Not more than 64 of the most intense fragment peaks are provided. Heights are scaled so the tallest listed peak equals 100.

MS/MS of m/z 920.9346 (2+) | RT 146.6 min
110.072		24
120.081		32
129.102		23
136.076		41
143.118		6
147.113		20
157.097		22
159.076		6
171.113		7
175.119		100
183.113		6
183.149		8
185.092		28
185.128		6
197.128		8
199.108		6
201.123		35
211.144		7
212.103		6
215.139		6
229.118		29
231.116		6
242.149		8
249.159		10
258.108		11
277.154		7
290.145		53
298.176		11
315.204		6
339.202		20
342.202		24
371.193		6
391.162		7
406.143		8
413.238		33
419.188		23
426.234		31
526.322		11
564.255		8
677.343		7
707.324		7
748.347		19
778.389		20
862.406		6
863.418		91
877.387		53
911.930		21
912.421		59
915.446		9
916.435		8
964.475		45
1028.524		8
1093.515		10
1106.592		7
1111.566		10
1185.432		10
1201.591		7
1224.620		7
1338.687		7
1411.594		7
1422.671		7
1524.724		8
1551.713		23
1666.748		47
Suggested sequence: DIIAILGMDELSEEDR with a sodium ion in place of a proton (+21.982 Da); the site is not settled
Confidence: probable
Competing matches: none
Precursor neutral mass: 1839.855 Da
Fragment annotation:
110.072		24 <?>
120.081		32 <?>
129.102		23 <?>
136.076		41 <?>
143.118		6 <int(LG-CO)>
147.113		20 <?>
157.097		22 <?>
159.076		6 <?>
171.113		7 <int(LG)>
175.119		100 <y1>
183.113		6 <?>
183.149		8 <?>
185.092		28 <?>
185.128		6 <int(IA)>
197.128		8 <?>
199.108		6 <?>
201.123		35 <a2>
211.144		7 <?>
212.103		6 <?>
215.139		6 <?>
229.118		29 <b2>
231.116		6 <?>
242.149		8 <?>
249.159		10 <?>
258.108		11 <?>
277.154		7 <?>
290.145		53 <y2>
298.176		11 <?>
315.204		6 <?>
339.202		20 <?>
342.202		24 <b3>
371.193		6 <?>
391.162		7 <?>
406.143		8 <?>
413.238		33 <b4>
419.188		23 <y3>
426.234		31 <?>
526.322		11 <b5>
564.255		8 <?>
677.343		7 <?>
707.324		7 <?>
748.347		19 <y6>
778.389		20 <?>
862.406		6 <?>
863.418		91 <y15^2+>
877.387		53 <y7>
911.930		21 <precursor-H2O^2+>
912.421		59 <precursor-NH3^2+>
915.446		9 <?>
916.435		8 <?>
964.475		45 <b9>
1028.524		8 <?>
1093.515		10 <b10>
1106.592		7 <?>
1111.566		10 <?>
1185.432		10 <y10-NH3>
1201.591		7 <?>
1224.620		7 <?>
1338.687		7 <?>
1411.594		7 <y12-NH3>
1422.671		7 <b13>
1524.724		8 <?>
1551.713		23 <b14>
1666.748		47 <b15>

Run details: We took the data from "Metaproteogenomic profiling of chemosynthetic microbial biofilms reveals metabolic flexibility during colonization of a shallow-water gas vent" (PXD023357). Sample conditions: organism: microbial mat metagenome (Epsilon- and Gammaproteobacteria); material: filamentous microbial biofilm; setting: shallow-water marine gas vent, about 3 m depth; extract: total protein, Laemmli buffer and urea, in-gel trypsin digest; method: label-free nanoLC-MS/MS, C18, Q Exactive HF, data-dependent acquisition. Enzyme used for proteolysis: trypsin.